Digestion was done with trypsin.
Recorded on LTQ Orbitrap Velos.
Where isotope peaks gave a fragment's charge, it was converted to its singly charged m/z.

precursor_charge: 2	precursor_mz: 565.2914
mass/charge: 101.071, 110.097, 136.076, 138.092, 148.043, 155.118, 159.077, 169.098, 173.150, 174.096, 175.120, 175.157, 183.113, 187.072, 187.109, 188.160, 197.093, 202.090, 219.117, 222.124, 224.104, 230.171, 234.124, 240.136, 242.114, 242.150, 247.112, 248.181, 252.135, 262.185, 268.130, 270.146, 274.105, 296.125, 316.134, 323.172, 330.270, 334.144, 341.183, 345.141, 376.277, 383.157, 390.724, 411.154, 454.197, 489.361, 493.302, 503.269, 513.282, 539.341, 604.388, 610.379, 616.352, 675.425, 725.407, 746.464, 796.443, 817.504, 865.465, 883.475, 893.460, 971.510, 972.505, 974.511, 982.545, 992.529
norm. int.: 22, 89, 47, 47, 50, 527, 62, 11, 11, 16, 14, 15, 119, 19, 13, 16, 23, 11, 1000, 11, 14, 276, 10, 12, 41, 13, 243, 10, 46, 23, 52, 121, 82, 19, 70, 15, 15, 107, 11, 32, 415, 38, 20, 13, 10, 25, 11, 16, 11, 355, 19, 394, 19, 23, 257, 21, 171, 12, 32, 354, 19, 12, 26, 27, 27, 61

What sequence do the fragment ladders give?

Precursor m/z = 565.2914, charge = 2+, neutral mass = 1128.568 Da.

Reading the y ions from the C-terminus, with water plus a proton (19.018) as the start:
y1 376.277: +357.259 = K(+229.16)
y2 539.341: +163.064 = Y
y3 610.379: +71.038 = A
y4 725.407: +115.028 = D
y5 796.443: +71.036 = A
y6 883.475: +87.032 = S
y7 982.545: +99.070 = V
What is left from the last y ion to MH+: 147.03 = M(+15.99)

The b series is read from the N-terminus and starts from a proton (1.007):
b2 247.112: +246.105 = possibly M(+15.99) + V
b3 334.144: +87.032 = S

The assignment is M[Oxidation]VSADAYK[TMT6plex], and calculation gives its mass as 1128.569 Da.

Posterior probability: 0.99
Fragment matches: y1 = 376.277 | y2 = 539.341 | y3 = 610.379 | y4 = 725.407 | y5 = 796.443 | y6 = 883.475 | y7 = 982.545 | b2 = 247.112 | b3 = 334.144 | y6-18 = 865.465 | b2-64 = 183.113 | b3-64 = 270.146 | b3-18 = 316.134 | b4-64 = 341.183 | a2 = 219.117 | internal SA = 159.077 | internal VS-18 = 169.098 | internal AD = 187.072 | internal VS = 187.109 | internal SAD = 274.105 | internal SADA = 345.141 | imm Y = 136.076 | cleaved tag = 230.171